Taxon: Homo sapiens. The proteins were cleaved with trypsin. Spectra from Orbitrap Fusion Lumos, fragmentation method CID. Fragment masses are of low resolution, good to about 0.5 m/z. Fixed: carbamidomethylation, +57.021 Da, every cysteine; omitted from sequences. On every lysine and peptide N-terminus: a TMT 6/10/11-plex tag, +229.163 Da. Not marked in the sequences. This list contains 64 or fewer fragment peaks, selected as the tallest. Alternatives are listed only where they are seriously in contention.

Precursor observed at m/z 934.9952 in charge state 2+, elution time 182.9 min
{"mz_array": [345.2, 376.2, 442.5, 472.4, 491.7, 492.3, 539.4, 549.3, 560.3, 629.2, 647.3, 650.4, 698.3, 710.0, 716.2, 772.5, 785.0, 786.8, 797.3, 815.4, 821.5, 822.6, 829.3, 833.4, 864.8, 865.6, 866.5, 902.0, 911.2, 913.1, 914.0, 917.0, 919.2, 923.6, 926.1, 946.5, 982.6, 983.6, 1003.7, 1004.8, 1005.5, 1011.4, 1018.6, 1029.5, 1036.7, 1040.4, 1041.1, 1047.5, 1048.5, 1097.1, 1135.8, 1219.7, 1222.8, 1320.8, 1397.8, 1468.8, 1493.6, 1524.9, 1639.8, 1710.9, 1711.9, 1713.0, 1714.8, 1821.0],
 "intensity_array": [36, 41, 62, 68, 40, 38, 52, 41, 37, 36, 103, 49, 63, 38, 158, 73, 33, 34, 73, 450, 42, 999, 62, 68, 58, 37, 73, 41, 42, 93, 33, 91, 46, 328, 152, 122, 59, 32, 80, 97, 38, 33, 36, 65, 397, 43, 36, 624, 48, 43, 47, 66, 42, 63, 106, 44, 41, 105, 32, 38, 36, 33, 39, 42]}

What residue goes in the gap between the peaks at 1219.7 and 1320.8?
They sit 101.1 apart, and that matches threonine (T) (residue mass 101.0).

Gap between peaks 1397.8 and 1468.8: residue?
Subtraction gives 71.0, which matches the residue mass of alanine (A) (71.0).

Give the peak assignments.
{"y4": 472.4, "y7 +TLE": 815.4, "y9 +ST": 1003.7, "y11 +SE": 1219.7, "y12 +T": 1320.8, "y14 +GF": 1524.9, "b1 +D": 345.2, "b3 +GF": 549.3, "b4 +T": 650.4, "b6 +SE": 866.5, "b11": 1397.8, "b12 +A": 1468.8, "p-H2O++": 926.1}

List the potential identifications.
DGFTSESTTLEALLR
Conf.: secure

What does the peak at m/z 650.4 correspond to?
The ion observed at m/z 650.4 is b4. It represents the first 4 residues (DGFT), charge 1+.

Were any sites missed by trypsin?
No missed cleavages.

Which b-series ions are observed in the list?
b1, b3, b4, b6, b11 and b12.